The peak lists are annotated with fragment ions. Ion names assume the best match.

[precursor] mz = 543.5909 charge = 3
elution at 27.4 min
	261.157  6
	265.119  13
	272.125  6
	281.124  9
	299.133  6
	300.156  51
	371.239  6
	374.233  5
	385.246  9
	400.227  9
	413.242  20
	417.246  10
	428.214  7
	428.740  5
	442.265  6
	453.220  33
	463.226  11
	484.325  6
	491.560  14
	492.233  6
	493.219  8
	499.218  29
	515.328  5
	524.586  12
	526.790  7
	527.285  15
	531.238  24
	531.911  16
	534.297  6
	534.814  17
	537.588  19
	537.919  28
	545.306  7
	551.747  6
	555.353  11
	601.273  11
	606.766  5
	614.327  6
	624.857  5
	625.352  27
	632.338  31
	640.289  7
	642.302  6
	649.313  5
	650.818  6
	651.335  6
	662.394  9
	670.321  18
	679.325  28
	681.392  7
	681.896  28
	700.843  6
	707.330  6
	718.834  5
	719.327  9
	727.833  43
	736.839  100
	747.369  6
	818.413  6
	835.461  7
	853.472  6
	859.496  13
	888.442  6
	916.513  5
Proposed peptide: not identified
Observed mass: 1627.751 Da

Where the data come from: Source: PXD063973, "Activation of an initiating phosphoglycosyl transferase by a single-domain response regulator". The sample derives from Myxococcus xanthus DK 1622. Conditions of this sample: strain: DK1622 background; material: cells. Enzyme: trypsin. Instrument: Orbitrap Exploris 480 (fragmentation by HCD).